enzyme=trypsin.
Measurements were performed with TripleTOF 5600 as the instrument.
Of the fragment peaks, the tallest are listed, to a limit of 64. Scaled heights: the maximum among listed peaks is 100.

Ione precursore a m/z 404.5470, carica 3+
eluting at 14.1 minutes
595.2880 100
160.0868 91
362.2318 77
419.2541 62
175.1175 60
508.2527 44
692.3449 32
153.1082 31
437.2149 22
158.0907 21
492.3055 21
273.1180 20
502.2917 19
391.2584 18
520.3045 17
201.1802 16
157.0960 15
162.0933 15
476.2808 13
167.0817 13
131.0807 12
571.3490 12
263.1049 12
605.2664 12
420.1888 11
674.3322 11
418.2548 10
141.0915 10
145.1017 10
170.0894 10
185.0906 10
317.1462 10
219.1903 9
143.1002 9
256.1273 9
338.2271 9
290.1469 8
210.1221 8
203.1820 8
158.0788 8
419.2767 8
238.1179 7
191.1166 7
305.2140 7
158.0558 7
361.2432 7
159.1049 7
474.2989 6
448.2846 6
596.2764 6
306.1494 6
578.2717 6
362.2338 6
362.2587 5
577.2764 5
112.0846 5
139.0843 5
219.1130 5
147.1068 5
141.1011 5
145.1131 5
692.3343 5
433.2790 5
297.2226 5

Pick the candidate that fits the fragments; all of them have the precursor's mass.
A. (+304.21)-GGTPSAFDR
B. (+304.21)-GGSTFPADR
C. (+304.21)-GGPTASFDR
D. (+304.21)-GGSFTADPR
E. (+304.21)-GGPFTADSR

The answer is A. Count the b and y ions that match: 10 for A, 4 for B, 7 for C, 3 for D and 3 for E.

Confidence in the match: almost certain, 99%
Peaks accounted for: y1 175.1175; y2 290.1469; y3 437.2149; y3++ 219.1130; y4 508.2527; y5 595.2880; y6 692.3343; b1 362.2338; b2 419.2541; b3 520.3045; y1-NH3 158.0907; y2-NH3 273.1180; y3-NH3 420.1888; y5-H2O 577.2764; y6-H2O 674.3322; b3-H2O 502.2917; a2 391.2584; a3 492.3055; int PS-CO 157.0960; int PS-H2O 167.0817; int PS 185.0906; int GTP-H2O 238.1179; int GTP 256.1273; int FD 263.1049; cleaved tag 305.2140